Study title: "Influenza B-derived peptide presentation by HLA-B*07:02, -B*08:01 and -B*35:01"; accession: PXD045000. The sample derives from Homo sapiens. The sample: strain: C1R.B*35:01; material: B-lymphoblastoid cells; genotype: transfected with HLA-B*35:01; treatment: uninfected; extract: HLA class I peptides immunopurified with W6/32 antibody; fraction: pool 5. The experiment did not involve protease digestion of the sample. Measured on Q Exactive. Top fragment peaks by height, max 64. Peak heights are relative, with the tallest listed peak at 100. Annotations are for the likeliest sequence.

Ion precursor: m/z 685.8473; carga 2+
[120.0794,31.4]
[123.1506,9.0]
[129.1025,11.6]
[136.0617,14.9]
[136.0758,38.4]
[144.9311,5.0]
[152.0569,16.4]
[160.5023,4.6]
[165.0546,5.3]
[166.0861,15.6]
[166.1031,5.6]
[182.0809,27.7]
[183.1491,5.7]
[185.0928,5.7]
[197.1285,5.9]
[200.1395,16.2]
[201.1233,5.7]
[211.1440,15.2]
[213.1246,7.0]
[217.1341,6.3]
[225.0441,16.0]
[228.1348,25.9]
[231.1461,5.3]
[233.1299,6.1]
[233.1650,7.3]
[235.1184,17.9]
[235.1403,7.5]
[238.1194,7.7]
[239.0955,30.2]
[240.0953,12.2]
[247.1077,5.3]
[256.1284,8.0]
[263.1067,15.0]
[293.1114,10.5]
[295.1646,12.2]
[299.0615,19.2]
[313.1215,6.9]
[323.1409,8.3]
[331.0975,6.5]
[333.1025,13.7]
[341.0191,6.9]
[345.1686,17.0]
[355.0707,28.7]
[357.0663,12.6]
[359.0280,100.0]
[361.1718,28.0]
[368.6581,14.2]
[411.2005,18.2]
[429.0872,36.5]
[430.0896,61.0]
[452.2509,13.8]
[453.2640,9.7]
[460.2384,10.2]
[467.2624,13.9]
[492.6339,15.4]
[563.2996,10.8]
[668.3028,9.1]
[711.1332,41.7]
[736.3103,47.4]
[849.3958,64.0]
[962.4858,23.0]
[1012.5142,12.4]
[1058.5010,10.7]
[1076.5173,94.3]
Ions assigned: y1 +Y 182.0809, y2 +L 295.1646, b2 +HP 235.1184, b4 +QP 460.2384, b6 +M[+15.9949]E 736.3103, b6^2 368.6581, b7 +I 849.3958, b8 +L 962.4858, b9 +N 1076.5173, b3-H2O 345.1686, b9-H2O 1058.5010, Y immonium 136.0758
Candidate: HPQPM[+15.9949]EILNLY 0.99
Formula: C62H95N15O18S | Theoretical neutral mass: 1369.6700 Da | Precursor error: +7.3 ppm | Share of listed intensity explained: 32% | Backbone bonds with an ion: 7 of 10 | From protein: PH and SEC7 domain-containing protein 4 (PSD4, Q8NDX1) | Taxon: Homo sapiens | Measured neutral mass: 1369.680 Da | Order taken from the database: H1-P2, Q3-P4, M5-E6